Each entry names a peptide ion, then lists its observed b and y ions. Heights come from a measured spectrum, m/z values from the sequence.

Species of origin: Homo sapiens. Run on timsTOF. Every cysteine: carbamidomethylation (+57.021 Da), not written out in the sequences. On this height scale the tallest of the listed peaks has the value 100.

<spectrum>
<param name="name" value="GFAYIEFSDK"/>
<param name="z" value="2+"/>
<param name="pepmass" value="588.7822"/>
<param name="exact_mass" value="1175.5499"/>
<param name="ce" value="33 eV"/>
<moz>496.240 625.283 738.367 901.430 972.467</moz>
<h>55 100 78 64 71</h>
<annotation>"y(4)" "y(5)" "y(6)" "y(7)" "y(8)"</annotation>
</spectrum>

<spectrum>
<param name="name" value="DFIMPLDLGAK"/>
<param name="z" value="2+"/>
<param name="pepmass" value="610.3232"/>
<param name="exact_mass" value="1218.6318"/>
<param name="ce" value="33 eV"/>
<moz>263.103 275.171 376.187 388.255 503.282 507.227 616.366 713.419 844.460 957.544</moz>
<h>76 70 89 8 36 35 73 100 39 18</h>
<annotation>"b(2)" "y(3)" "b(3)" "y(4)" "y(5)" "b(4)" "y(6)" "y(7)" "y(8)" "y(9)"</annotation>
</spectrum>

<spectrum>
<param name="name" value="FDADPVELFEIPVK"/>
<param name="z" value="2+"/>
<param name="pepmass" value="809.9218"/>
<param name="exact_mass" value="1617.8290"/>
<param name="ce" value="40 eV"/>
<moz>334.140 343.234 449.167 456.318 546.219 585.361 845.513 974.556 1170.677</moz>
<h>100 9 86 74 44 45 66 38 55</h>
<annotation>"b(3)" "y(3)" "b(4)" "y(4)" "b(5)" "y(5)" "y(7)" "y(8)" "y(10)"</annotation>
</spectrum>